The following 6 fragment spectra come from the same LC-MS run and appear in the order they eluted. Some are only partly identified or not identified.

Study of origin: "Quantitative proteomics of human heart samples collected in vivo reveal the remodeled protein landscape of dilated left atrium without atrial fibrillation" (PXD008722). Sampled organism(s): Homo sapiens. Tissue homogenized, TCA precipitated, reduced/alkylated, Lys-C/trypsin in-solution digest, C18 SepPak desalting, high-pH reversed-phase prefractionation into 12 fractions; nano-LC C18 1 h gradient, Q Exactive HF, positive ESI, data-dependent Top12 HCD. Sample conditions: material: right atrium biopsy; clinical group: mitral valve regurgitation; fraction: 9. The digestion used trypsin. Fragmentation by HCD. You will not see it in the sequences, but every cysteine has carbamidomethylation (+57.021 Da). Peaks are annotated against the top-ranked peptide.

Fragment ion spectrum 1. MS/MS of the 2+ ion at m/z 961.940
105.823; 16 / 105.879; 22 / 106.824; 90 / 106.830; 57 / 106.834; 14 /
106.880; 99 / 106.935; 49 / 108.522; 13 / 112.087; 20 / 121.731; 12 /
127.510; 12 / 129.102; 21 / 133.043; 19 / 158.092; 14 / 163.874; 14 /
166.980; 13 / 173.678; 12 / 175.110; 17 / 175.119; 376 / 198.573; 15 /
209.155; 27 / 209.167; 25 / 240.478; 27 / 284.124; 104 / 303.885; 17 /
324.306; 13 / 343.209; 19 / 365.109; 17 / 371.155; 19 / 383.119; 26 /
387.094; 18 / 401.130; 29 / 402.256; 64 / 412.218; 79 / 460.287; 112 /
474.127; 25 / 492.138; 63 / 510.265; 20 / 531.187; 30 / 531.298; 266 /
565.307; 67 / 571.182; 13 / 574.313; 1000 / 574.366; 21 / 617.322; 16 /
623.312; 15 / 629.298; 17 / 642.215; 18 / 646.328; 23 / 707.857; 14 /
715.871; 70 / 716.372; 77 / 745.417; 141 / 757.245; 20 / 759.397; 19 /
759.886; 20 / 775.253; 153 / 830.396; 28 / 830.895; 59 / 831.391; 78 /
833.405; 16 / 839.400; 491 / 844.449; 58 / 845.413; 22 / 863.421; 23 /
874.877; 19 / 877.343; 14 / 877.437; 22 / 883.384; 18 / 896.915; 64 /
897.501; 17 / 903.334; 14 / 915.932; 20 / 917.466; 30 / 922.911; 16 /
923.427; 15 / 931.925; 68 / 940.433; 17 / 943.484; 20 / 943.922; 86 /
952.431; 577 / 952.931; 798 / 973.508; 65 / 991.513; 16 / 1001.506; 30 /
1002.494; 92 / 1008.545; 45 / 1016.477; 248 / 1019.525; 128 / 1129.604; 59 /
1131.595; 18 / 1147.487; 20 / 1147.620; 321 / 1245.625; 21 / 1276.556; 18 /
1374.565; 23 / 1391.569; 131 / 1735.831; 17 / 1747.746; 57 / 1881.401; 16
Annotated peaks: y1 +R at 175.119; y3 +AR at 402.256; y4 +E at 531.298; y5 +D at 646.328; y8 +PYI at 1019.525; y8²⁺ at 510.265; y9 +K at 1147.620; y9²⁺ at 574.313; y12²⁺ +PAD at 715.871; y14²⁺ +CS at 839.400; y15²⁺ +D at 896.915; b4 at 492.138; b7 +PAD at 775.253; b11 at 1276.556; b12 +D at 1391.569; b15 +EAR at 1747.746; y1-NH3 at 158.092; y5-NH3 at 629.298; y8-H2O at 1001.506; y8-NH3 at 1002.494; y9-H2O at 1129.604; y9-H2O²⁺ at 565.307; y10-NH3 at 1245.625; y10-NH3²⁺ at 623.312; y14-H2O²⁺ at 830.396; y14-NH3²⁺ at 830.895; b3-H2O at 387.094; b4-H2O at 474.127; b5-H2O at 571.182; b6-H2O at 642.215; b7-H2O at 757.245; prec-H2O²⁺ at 952.431; prec-NH3²⁺ at 952.931; internal PAD at 284.124; internal SPAD at 371.155; internal PADK at 412.218; imm(R-NH3) at 112.087; imm(C(cam)) at 133.043; y12²⁺+i at 716.372; y14-NH3²⁺+i at 831.391
Top hit: EDCSPADKPYIDEARR isolated at M+1
Match probability: 0.99
Modified residues: only the fixed ones
Molecular formula: C79H124N24O30S
Protein match: Carboxymethylenebutenolidase homolog (CMBL, Q96DG6)
Residues: 220-235

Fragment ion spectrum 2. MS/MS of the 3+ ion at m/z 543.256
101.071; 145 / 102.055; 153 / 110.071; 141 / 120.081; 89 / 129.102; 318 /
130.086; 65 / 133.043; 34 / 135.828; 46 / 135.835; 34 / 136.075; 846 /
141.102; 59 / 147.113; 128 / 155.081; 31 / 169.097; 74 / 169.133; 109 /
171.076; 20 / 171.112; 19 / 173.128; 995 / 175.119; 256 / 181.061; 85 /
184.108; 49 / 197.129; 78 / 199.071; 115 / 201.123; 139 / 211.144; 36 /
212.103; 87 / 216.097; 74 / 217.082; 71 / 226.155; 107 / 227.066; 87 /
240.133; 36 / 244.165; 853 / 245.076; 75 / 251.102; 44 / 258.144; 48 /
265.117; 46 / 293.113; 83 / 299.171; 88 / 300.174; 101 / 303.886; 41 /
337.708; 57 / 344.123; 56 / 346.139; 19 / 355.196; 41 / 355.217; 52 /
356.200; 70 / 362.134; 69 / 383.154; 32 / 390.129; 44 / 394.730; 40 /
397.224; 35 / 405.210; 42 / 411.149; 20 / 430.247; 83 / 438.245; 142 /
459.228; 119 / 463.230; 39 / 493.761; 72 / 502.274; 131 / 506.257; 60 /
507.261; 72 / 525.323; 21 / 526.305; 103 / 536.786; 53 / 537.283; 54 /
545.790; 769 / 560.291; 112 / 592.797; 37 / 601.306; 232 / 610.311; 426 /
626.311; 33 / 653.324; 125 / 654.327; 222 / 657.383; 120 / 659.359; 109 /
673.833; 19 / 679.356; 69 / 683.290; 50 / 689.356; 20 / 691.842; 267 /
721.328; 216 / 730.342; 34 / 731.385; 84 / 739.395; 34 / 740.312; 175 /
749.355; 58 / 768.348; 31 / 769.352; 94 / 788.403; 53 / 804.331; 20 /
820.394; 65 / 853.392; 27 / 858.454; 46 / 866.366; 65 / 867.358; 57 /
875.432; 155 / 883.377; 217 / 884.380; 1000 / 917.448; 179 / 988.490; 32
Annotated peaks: y1 +R at 175.119; y5²⁺ at 337.708; y6²⁺ +N at 394.730; y7²⁺ +S at 438.245; y8²⁺ +Q at 502.274; y9²⁺ +S at 545.790; y10²⁺ +E at 610.311; y11²⁺ +Y at 691.842; y12²⁺ +D at 749.355; b2 +ED at 245.076; y5-NH3 at 657.383; y7-NH3 at 858.454; y8-NH3²⁺ at 493.761; y9-H2O²⁺ at 536.786; y10-H2O²⁺ at 601.306; b2-H2O at 227.066; b3-H2O at 390.129; a1 at 102.055; a2 at 217.082; imm(Q) at 101.071; imm(F) at 120.081; imm(Y) at 136.075; y9-H2O²⁺+i at 537.283
Top hit: EDYESQSNPVFRR isolated at M+1
Match probability: 0.99
Modified residues: none
Molecular formula: C69H103N21O25
Protein match: Chloride channel CLIC-like protein 1 (CLCC1, Q96S66)
Residues: 87-99

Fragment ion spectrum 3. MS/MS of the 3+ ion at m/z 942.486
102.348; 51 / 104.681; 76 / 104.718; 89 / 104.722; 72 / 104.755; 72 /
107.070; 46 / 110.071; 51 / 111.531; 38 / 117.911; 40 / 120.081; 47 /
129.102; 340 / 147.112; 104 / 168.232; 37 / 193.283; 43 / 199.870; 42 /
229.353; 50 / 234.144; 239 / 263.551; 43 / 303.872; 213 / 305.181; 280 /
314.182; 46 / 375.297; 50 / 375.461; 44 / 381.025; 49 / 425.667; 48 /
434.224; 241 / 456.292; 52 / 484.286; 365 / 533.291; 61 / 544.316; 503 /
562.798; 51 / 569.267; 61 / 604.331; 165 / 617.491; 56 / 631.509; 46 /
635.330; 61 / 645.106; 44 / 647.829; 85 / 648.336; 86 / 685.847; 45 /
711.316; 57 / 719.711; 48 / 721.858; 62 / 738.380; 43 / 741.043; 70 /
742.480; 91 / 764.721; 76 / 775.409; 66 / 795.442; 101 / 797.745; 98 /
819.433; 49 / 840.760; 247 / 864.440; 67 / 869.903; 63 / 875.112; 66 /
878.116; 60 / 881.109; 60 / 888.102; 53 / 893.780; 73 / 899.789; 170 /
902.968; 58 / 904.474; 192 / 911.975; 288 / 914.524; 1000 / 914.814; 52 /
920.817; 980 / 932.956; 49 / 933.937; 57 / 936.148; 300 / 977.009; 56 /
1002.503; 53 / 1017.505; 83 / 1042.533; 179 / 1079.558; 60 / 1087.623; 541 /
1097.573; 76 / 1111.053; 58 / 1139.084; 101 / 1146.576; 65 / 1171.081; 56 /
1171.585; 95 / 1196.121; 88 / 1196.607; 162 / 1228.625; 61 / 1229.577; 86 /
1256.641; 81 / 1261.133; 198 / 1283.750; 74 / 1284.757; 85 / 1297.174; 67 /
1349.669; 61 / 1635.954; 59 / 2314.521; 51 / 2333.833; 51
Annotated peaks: y1 +K at 147.112; y2 +S at 234.144; y3 +A at 305.181; y4 +E at 434.224; y5 +V at 533.291; y6 +A at 604.331; y9 +FEH at 1017.505; y11 +PD at 1229.577; y13²⁺ +GR at 721.858; y17²⁺ at 911.975; y20²⁺ +NKE at 1097.573; y21²⁺ +M[Oxidation] at 1171.081; b3 +KGQ at 314.182; b5 +GI at 484.286; b9 at 1002.503; b12²⁺ +PAV at 635.330; b17²⁺ at 904.474; b19²⁺ +FE at 1042.533; b20²⁺ +H at 1111.053; b21²⁺ +A at 1146.576; b22²⁺ +V at 1196.121; y1-H2O at 129.102; y17-H2O²⁺ at 902.968; y21-CH4SO²⁺ at 1139.084; a5 at 456.292; prec-CH4SO³⁺ at 920.817; prec-H2O³⁺ at 936.148; imm(H) at 110.071; imm(F) at 120.081; y21²⁺+i at 1171.585
Top hit: KGQGIM[Oxidation]NKEPAVIGRPDFEHAVEASK isolated at M+1
Match probability: 0.99
Modified residues: oxidation on M6
Molecular formula: C122H198N36O39S
Protein match: Nebulette (NEBL, O76041)
Residues: 199-224

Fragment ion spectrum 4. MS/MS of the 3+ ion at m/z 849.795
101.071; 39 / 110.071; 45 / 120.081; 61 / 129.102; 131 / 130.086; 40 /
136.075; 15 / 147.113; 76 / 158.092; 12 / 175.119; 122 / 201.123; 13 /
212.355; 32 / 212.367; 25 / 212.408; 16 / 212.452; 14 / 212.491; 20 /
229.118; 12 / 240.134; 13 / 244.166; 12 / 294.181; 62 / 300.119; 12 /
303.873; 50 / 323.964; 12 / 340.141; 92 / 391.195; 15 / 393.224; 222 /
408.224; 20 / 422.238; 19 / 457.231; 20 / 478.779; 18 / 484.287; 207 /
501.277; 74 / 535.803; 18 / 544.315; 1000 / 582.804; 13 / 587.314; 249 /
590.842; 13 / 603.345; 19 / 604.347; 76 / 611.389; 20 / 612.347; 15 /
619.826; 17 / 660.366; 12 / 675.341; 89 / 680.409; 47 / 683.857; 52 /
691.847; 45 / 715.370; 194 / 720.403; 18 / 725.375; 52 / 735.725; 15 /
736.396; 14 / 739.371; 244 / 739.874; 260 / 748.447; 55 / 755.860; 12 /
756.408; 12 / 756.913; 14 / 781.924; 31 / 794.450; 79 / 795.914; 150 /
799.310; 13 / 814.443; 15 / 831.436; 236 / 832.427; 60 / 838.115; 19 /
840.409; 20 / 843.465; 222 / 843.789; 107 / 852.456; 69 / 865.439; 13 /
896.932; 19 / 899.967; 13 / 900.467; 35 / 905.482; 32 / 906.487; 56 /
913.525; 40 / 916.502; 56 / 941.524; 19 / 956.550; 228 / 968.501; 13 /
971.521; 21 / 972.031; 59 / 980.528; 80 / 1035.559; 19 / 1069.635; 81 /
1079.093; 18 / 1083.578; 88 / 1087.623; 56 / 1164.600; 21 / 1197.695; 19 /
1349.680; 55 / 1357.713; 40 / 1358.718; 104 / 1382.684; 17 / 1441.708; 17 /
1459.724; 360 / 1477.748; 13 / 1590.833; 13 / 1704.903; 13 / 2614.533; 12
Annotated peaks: y1 +R at 175.119; y3 +SE at 391.195; y5 +PV at 587.314; y6 +Q at 715.370; y7 +K at 843.465; y7²⁺ at 422.238; y8 +L at 956.550; y8²⁺ at 478.779; y9 +I at 1069.635; y10 +Q at 1197.695; y13²⁺ +EGQ at 756.408; y16²⁺ +GTE at 899.967; y17²⁺ +H at 968.501; y19³⁺ +RI at 735.725; b5 at 611.389; b6 +H at 748.447; b9 +GTE at 1035.559; b10 +E at 1164.600; b10²⁺ at 582.804; b12 +GQ at 1349.680; b12²⁺ at 675.341; b13 +Q at 1477.748; b13²⁺ at 739.371; b14 +I at 1590.833; b14²⁺ at 795.914; b15²⁺ +L at 852.456; b16²⁺ +K at 916.502; b17²⁺ +Q at 980.528; y1-NH3 at 158.092; y10-NH3²⁺ at 590.842; b13-H2O at 1459.724; b17-H2O²⁺ at 971.521; b17-NH3²⁺ at 972.031; prec-NH3³⁺ at 843.789; internal ID-CO at 201.123; internal ID at 229.118; imm(Q) at 101.071; imm(H) at 110.071; b13²⁺+i at 739.874; y13²⁺+i at 756.913; y16²⁺+i at 900.467
Top hit: IIDRIHGTEEGQQILKQPVSER isolated at M+1
Match probability: 0.99
Modified residues: none
Molecular formula: C109H184N34O36
Protein match: Nuclear mitotic apparatus protein 1 (NUMA1, Q14980)
Residues: 39-60

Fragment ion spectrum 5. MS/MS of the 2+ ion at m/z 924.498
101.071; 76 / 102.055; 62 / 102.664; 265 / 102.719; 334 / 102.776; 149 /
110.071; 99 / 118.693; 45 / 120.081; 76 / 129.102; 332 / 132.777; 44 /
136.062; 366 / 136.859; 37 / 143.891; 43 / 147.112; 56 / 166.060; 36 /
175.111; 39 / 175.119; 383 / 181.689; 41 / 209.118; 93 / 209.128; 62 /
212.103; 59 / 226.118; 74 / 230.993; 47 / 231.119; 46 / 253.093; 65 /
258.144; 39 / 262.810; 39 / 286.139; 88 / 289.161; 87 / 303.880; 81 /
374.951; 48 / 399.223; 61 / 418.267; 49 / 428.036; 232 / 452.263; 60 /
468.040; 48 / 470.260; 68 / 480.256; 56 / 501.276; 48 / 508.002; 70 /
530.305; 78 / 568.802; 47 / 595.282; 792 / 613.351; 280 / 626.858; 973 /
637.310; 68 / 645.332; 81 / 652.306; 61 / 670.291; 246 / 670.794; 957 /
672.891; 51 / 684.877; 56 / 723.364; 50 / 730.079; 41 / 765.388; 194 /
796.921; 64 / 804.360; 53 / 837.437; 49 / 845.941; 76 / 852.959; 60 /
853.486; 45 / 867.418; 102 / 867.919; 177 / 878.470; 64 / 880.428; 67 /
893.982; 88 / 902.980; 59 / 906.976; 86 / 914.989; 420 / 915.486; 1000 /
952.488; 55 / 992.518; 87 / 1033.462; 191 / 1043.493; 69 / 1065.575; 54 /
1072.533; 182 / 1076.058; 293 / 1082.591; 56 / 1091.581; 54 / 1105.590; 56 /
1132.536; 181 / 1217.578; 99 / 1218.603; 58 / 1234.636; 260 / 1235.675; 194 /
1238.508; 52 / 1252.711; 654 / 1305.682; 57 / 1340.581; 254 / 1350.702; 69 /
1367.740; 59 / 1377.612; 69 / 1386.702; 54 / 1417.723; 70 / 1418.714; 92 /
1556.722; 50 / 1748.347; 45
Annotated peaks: y1 +R at 175.119; y3 +GG at 289.161; y6 +APR at 613.351; y12 at 1252.711; y12²⁺ at 626.858; y13 +D at 1367.740; y16²⁺ +LSH at 852.959; b5 at 480.256; b6 +D at 595.282; b7 +G at 652.306; b8 +I at 765.388; b9 +L at 878.470; b10 +N at 992.518; b11 +L at 1105.590; b12 +E at 1234.636; b13 +A at 1305.682; y9-NH3 at 952.488; y10-NH3 at 1065.575; y12-NH3 at 1235.675; y13-NH3 at 1350.702; a5 at 452.263; prec-H2O²⁺ at 914.989; prec-NH3²⁺ at 915.486; internal HD at 253.093; internal DGI at 286.139; internal DGIL at 399.223; internal LNLE at 470.260; imm(E) at 102.055; imm(H) at 110.071
Top hit: AALSHDGILNLEAPRGGR isolated at M+1
Match probability: 0.99
Modified residues: none
Molecular formula: C78H131N27O25
Protein match: Heat shock protein beta-2 (HSPB2, Q16082)
Residues: 134-151

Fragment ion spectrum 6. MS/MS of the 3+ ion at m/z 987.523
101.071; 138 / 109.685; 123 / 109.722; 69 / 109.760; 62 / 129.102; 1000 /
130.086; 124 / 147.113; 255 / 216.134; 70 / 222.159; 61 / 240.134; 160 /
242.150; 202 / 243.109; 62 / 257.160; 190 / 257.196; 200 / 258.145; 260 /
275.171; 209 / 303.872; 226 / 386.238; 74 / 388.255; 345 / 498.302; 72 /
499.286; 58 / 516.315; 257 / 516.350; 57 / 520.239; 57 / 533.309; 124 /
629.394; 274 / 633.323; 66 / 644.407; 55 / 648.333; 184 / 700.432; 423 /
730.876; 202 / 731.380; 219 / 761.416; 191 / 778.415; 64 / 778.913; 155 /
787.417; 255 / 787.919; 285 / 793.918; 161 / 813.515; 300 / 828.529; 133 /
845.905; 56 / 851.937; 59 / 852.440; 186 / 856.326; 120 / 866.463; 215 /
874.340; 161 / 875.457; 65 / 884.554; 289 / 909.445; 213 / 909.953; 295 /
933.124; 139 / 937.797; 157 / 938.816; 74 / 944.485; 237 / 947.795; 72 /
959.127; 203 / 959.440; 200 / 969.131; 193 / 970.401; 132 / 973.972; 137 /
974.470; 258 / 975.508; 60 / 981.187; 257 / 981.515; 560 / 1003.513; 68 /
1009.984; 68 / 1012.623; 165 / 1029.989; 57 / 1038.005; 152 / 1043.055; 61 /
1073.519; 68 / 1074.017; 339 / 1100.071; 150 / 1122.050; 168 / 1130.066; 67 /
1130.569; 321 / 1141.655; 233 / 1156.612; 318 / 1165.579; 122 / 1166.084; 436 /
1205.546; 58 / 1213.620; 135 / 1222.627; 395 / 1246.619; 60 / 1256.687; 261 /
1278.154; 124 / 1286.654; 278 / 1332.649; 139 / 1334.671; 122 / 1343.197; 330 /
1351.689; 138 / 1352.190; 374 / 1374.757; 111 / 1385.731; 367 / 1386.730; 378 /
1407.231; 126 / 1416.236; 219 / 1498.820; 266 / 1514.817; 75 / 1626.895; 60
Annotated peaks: y1 +K at 147.113; y2 +Q at 275.171; y3 +I at 388.255; y13 at 1498.820; y14 +K at 1626.895; y22²⁺ at 1286.654; y24²⁺ +LS at 1386.730; b11 at 1332.649; b12²⁺ +K at 730.876; y1-H2O at 129.102; y1-NH3 at 130.086; y2-H2O at 257.160; y2-NH3 at 258.145; y22-NH3²⁺ at 1278.154; prec-NH3³⁺ at 981.187; imm(Q) at 101.071; b12²⁺+i at 731.380; prec-NH3³⁺+i at 981.515
Top hit: WLSMNVLMLDEKRVMVDANEVPIQK isolated at M+2
Match probability: 0.25
Alternative assignments: QGFIDLPEFPFGLEPRVATRWDIQK isolated at M+1 (0.25)
Different peptides fit this precursor.